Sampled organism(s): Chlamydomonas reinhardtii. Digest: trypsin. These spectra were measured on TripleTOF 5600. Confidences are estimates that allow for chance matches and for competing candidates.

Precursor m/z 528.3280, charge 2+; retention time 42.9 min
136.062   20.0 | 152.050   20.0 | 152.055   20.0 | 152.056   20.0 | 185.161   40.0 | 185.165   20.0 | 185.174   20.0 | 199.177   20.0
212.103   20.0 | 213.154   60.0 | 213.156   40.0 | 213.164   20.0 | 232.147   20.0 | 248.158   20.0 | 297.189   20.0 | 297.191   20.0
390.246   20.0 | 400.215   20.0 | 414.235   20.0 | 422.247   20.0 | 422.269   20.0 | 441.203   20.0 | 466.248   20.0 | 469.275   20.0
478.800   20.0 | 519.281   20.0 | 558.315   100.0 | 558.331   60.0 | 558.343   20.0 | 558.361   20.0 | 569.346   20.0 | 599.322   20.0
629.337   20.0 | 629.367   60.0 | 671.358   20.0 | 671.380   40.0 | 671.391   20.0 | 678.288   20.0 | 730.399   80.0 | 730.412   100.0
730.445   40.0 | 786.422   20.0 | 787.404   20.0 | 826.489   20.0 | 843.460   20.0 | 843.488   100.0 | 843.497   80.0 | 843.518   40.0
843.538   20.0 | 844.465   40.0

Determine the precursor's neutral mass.
1054.641 Da, which is the difference m/z − 1.00728 multiplied by 2.

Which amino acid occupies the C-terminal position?
It is lysine (K).

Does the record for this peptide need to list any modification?
Modifications to report: none.

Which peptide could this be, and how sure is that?
VLITAPAKDK (98%)

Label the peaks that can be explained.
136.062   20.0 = ? | 152.050   20.0 = ? | 152.055   20.0 = ? | 152.056   20.0 = ? | 185.161   40.0 = ? | 185.165   20.0 = a2 | 185.174   20.0 = ? | 199.177   20.0 = ?
212.103   20.0 = ? | 213.154   60.0 = ? | 213.156   40.0 = b2 | 213.164   20.0 = ? | 232.147   20.0 = ? | 248.158   20.0 = ? | 297.189   20.0 = ? | 297.191   20.0 = int PAK
390.246   20.0 = ? | 400.215   20.0 = ? | 414.235   20.0 = ? | 422.247   20.0 = y8^2 | 422.269   20.0 = ? | 441.203   20.0 = ? | 466.248   20.0 = ? | 469.275   20.0 = ?
478.800   20.0 = y9^2 | 519.281   20.0 = ? | 558.315   100.0 = ? | 558.331   60.0 = y5 | 558.343   20.0 = ? | 558.361   20.0 = ? | 569.346   20.0 = ? | 599.322   20.0 = ?
629.337   20.0 = ? | 629.367   60.0 = y6 | 671.358   20.0 = ? | 671.380   40.0 = ? | 671.391   20.0 = ? | 678.288   20.0 = ? | 730.399   80.0 = ? | 730.412   100.0 = y7
730.445   40.0 = ? | 786.422   20.0 = ? | 787.404   20.0 = ? | 826.489   20.0 = ? | 843.460   20.0 = ? | 843.488   100.0 = ? | 843.497   80.0 = y8 | 843.518   40.0 = ?
843.538   20.0 = ? | 844.465   40.0 = ?